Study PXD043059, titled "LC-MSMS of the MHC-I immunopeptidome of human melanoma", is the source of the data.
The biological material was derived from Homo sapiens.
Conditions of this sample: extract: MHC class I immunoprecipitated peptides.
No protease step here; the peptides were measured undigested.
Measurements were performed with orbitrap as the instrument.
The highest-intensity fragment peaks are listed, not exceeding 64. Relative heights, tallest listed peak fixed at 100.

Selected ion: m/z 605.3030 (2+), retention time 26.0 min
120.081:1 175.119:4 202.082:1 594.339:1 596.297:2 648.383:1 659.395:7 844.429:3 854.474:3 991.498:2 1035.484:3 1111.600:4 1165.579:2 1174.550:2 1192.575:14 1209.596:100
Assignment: NSFSDRTVQR
Conf.: good
Mods: none
Molecular formula: C49H80N18O18
Theoretical neutral mass: 1208.5898 Da
Precursor mass error: +1.4 ppm
Share of listed intensity explained: 83%
Bond coverage: 3 of 9
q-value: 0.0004
Protein match: VWFA and cache domain-containing protein 1 (CACHD1, Q5VU97)
Position in protein: 891-900
Precursor neutral mass: 1208.591 Da
Order not fixed by the main ion series: N1-S2, F3-D5, R6-Q9
Peak assignments: [(1209.596, "parent"), (659.395, "y5"), (175.119, "y1"), (844.429, "y7-NH3"), (1035.484, "b9"), (596.297, "parent-H2O^2+"), (991.498, "y8-NH3"), (202.082, "b2"), (120.081, "Imm-F")]